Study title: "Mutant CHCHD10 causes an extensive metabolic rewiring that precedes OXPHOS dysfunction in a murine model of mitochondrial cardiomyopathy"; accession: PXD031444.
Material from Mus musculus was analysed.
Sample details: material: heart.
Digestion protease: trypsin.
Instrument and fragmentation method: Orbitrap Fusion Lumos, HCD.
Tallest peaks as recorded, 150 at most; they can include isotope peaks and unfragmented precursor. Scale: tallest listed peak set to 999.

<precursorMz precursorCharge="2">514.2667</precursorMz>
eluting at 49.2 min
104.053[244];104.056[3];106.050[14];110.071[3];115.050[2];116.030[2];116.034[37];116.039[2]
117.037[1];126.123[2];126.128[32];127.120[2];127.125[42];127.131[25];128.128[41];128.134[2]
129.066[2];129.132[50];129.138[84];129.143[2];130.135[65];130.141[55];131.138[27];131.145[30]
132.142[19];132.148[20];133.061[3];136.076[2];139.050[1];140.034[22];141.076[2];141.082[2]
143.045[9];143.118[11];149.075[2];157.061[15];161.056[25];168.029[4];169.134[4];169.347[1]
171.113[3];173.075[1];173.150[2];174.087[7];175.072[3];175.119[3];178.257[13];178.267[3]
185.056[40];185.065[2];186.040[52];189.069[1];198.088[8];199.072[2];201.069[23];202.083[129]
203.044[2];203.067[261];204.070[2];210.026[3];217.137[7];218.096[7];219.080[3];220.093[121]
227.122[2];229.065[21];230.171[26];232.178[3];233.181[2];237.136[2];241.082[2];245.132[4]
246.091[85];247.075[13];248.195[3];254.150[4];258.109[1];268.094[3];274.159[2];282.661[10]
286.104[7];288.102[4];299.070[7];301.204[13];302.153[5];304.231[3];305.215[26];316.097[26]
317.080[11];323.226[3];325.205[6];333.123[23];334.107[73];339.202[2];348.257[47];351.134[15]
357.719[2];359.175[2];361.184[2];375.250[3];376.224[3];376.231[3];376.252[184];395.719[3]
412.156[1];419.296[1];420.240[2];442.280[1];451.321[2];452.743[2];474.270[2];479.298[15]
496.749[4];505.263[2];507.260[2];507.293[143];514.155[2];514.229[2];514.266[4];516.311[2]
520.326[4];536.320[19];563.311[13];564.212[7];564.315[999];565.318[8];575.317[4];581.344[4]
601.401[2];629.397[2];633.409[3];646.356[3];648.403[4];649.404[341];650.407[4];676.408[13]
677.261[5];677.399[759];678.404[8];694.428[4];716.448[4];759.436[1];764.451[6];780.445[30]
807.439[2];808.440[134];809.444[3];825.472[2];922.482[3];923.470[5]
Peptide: [TMTpro]-AMGIMNS [0.99]
PTMs: a TMTpro tag on the N-terminus
Error: +2.5 ppm
Share of listed intensity explained: 87%
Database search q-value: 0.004
Measured neutral mass: 1026.519 Da
Fragment assignments: 106.050 y1 | 220.093 y2 | 351.134 y3 | 376.252 b1 | 507.293 b2 | 564.315 b3 | 677.399 b4 | 808.440 b5 | 922.482 b6 | 202.083 y2-H2O | 203.067 y2-NH3 | 333.123 y3-H2O | 334.107 y3-NH3 | 348.257 a1 | 479.298 a2 | 536.320 a3 | 649.404 a4 | 780.445 a5 | 505.263 precursor-H2O++ | 514.266 precursor++ | 143.118 internal GI-CO | 171.113 internal GI | 189.069 internal MG | 217.137 internal IM-CO | 218.096 internal MN-CO | 245.132 internal IM | 246.091 internal MN | 302.153 internal MGI | 359.175 internal IMN | 104.053 imm. M | 305.215 tag ion | 126.123 reporter ion | 126.128 reporter ion | 127.120 reporter ion | 127.125 reporter ion | 127.131 reporter ion | 128.128 reporter ion | 128.134 reporter ion | 129.132 reporter ion | 129.138 reporter ion | 129.143 reporter ion | 130.135 reporter ion | 130.141 reporter ion | 131.138 reporter ion | 131.145 reporter ion | 132.142 reporter ion | 132.148 reporter ion | 204.070 y2-NH3 13C | 565.318 b3 13C | 650.407 a4 13C | 678.404 b4 13C | 809.444 b5 13C